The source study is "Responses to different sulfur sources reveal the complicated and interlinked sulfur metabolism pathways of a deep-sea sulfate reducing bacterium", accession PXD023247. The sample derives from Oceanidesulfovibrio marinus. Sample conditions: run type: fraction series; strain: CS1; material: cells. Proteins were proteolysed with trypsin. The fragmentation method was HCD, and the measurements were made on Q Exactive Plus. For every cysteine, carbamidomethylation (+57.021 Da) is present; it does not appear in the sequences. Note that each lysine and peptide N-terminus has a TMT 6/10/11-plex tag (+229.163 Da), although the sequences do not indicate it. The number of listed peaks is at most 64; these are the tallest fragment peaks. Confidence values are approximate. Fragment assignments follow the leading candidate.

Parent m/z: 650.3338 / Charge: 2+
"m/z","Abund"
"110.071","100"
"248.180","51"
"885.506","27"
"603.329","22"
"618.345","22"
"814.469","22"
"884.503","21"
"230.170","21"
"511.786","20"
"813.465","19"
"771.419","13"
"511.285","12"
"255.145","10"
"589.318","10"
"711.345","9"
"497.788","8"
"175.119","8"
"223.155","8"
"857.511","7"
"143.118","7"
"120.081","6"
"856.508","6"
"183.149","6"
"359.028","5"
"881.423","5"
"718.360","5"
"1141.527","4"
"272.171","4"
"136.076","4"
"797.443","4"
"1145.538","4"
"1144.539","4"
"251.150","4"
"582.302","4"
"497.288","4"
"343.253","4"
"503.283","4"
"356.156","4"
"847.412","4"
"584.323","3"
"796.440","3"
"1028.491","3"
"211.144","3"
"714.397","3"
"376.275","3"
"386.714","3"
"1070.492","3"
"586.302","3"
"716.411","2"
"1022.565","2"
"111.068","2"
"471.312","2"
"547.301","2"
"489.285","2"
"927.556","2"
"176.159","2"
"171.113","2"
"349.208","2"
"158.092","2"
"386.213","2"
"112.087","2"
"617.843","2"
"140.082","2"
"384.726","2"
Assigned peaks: [(112.087, "R-NH3 immonium"), (120.081, "F immonium"), (136.076, "Y immonium"), (158.092, "y(1)-NH3"), (175.119, "y(1)"), (230.170, "cleaved tag"), (255.145, "y(2)-NH3"), (272.171, "y(2)"), (582.302, "y(4)"), (589.318, "b(3)"), (711.345, "y(5)"), (718.360, "b(4)"), (881.423, "b(5)"), (1028.491, "b(6)")]
Likeliest peptide: PFDEYFPR, probability 0.75
Observed mass: 1298.653 Da